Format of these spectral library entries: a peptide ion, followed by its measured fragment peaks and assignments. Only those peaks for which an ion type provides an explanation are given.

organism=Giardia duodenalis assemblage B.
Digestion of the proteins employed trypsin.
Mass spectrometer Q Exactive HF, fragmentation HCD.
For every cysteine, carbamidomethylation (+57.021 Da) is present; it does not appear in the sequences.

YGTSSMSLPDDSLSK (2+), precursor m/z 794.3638
(129.1023,78) y1-H2O, (130.0864,41) y1-NH3, (136.0757,279) Imm-Y, (147.1123,81) y1, (159.0760,34) GT internal, (193.0972,31) a2, (221.0918,210) b2, (234.1445,104) y2,
(288.1004,23) SSM-H2O internal, (304.1297,50) b3-H2O, (306.1113,24) SSM internal, (322.1399,109) b3, (328.1144,46) PDD internal, (347.2286,27) y3, (391.1597,70) b4-H2O, (415.1481,40) PDDS internal,
(434.2604,132) y4, (478.1910,47) b5-H2O, (528.2313,45) PDDSL internal, (549.2877,128) y5, (609.2311,44) b6-H2O, (615.2618,39) PDDSLS internal, (664.3099,34) y6, (675.3143,24) y13-H2O++,
(743.3583,56) y7-H2O, (761.3667,999) y7, (809.3434,46) b8-H2O, (874.4529,205) y8, (943.4639,30) y9-H2O, (961.4830,467) y9, (1092.5244,197) y10, (1161.5380,24) y11-H2O,
(1179.5560,216) y11, (1248.5807,23) y12-H2O, (1266.5857,145) y12, (1367.6272,30) y13
Reliability: 99%

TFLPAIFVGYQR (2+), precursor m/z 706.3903
(101.0713,55) Imm-Q, (120.0811,207) Imm-F, (136.0753,49) Imm-Y, (141.1021,110) PA-CO internal, (169.0972,322) PA internal, (175.1190,173) y1, (183.1489,29) LP-CO internal, (211.1443,27) LP internal,
(221.1285,749) a2, (249.1234,838) b2, (282.1812,210) LPA internal, (303.1774,27) y2, (362.2073,39) b3, (429.2483,81) FLPA internal, (466.2412,24) y3, (506.2405,19) y4-NH3,
(523.2624,191) y4, (525.7898,93) y9++, (530.2982,27) b5, (622.3311,197) y5, (769.3985,378) y6, (882.4810,198) y7, (953.5178,149) y8, (1050.5721,999) y9,
(1163.6552,69) y10
Reliability: 99%

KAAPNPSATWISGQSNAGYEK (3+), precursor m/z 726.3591
(159.0916,755) Imm-W, (173.1288,66) IS-CO internal, (185.0918,71) PS internal, (186.0877,76) GQ internal, (201.1231,78) IS internal, (212.1030,101) PN internal, (258.1443,93) y2-H2O, (271.1762,89) b3,
(276.1548,85) y2, (288.1333,79) TW internal, (482.2703,112) b5, (496.2396,241) y4, (503.7604,89) b10-H2O++, (567.2759,139) y5, (681.3215,148) y6, (705.3693,100) b14++,
(737.4028,148) b8, (750.3506,64) y7-H2O, (768.3506,346) y7, (820.4329,234) b9-H2O, (821.4230,96) b9-NH3, (838.4388,401) b9, (879.3853,79) y8-NH3, (896.4141,97) y8,
(951.4659,131) b19++, (953.4330,435) y9, (1006.5045,99) b10-H2O, (1023.4349,96) y10-NH3, (1024.5204,518) b10, (1040.4634,999) y10, (1137.5917,161) b11, (1153.5509,197) y11
Reliability: 99%

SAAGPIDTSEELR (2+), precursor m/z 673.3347
(101.0715,63) AG-CO internal, (115.0867,43) AA-CO internal, (127.0867,123) GP-CO internal, (129.0658,39) AG internal, (131.0816,292) a2, (143.0815,43) AA internal, (155.0815,336) GP internal, (159.0766,579) b2,
(175.1193,202) y1, (183.1492,424) PI-CO internal, (211.1443,128) PI internal, (212.1026,86) b3-H2O, (226.1182,106) AGP internal, (230.1136,189) b3, (259.1405,49) a4, (268.1663,77) GPI internal,
(269.1247,55) b4-H2O, (287.1345,125) b4, (288.2033,193) y2, (326.1715,118) PID internal, (339.2033,38) AGPI internal, (383.1917,87) GPID internal, (417.2454,58) y3, (521.2639,91) y9-H2O++,
(530.2697,606) y9++, (546.2877,67) y4, (549.7744,71) y10-H2O++, (558.7805,141) y10++, (594.2943,43) y11++, (633.3208,216) y5, (734.3674,433) y6, (831.3882,63) y7-H2O,
(849.3949,999) y7, (962.4791,256) y8, (1041.5289,39) y9-H2O, (1059.5316,489) y9, (1116.5525,369) y10, (1187.5962,147) y11
Reliability: 99%